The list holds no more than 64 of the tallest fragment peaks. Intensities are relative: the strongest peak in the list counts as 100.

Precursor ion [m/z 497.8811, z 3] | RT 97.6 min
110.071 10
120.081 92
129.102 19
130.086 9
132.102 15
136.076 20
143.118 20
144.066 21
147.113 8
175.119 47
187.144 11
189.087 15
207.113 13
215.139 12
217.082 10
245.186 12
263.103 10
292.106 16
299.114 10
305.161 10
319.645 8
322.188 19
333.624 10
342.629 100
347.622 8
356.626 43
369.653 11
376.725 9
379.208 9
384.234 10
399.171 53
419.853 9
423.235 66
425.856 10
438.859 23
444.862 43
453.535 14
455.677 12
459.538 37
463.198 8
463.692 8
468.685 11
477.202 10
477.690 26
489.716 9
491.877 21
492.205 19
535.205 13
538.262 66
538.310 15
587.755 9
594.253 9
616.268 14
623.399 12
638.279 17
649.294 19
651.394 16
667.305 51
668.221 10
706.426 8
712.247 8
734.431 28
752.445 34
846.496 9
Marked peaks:
175.119,y1 +R
322.188,y2 +F
423.235,y3 +T
538.262,y4 +D
667.305,y5 +E
587.755,y9²⁺
638.279,y10²⁺ +T
425.856,y10³⁺
459.538,y11³⁺ +T
217.082,b2 +DT
712.247,b6
305.161,y2-NH3
649.294,y5-H2O
189.087,a2
491.877,p-H2O³⁺
492.205,p-NH3³⁺
120.081,Imm-F
Best candidate: DTTINEIEDTFR with a calcium ion in place of two protons (+37.947 Da); the site is not settled
Confidence: fairly high, 90%
Runners-up: none found
Precursor neutral mass: 1490.621 Da

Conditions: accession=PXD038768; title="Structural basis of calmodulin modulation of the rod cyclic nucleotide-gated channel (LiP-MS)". This sample is of Bos taurus origin. Sample conditions: material: rod outer segment membranes. Cleaved with trypsin. Acquired on Orbitrap Exploris 480 with HCD.